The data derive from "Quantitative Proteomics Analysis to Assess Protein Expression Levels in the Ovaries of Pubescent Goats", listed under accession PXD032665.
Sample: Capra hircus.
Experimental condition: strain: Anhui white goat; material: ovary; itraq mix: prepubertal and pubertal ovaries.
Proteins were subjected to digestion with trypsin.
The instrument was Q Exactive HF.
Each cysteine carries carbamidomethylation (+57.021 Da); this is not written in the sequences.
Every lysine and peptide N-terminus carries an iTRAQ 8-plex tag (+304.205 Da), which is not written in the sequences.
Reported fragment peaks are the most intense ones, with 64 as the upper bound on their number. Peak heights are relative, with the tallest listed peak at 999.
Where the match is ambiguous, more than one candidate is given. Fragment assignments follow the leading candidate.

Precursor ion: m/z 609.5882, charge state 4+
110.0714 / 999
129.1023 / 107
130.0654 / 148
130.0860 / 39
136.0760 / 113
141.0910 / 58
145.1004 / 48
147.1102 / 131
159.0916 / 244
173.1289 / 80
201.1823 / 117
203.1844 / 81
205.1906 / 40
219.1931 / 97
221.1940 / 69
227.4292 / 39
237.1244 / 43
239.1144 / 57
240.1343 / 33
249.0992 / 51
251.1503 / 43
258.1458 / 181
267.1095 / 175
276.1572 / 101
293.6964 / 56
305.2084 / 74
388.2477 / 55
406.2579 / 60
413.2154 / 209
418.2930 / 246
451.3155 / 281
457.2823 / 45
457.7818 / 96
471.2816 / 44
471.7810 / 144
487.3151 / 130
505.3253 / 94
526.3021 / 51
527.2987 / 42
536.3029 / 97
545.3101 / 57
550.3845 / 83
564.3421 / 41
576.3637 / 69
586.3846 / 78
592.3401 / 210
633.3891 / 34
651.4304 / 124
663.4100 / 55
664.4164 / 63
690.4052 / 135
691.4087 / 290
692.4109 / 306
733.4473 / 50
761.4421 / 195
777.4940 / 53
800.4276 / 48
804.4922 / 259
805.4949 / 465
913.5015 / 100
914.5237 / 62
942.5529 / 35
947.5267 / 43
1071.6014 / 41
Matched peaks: immonium Y 136.0760; immonium W 159.0916; int. SAV-H2O 240.1343; int. SAV 258.1458; cleaved tag 305.2084; b1 406.2579; y1 451.3155; b2-H2O 487.3151; b2 505.3253; y2 550.3845; b3 576.3637; b4 633.3891; y3 651.4304; b5 690.4052; a6 733.4473; b6 761.4421; b7 947.5267
Proposed peptides:
1) TVAGGAWTYNTTSAVTVK [99%]
Mods: only the fixed ones | Precursor error: -3.3 ppm | Share of listed intensity explained: 25% | Bonds covered: 10 of 17 | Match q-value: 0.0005 | Measured neutral mass: 2434.324 Da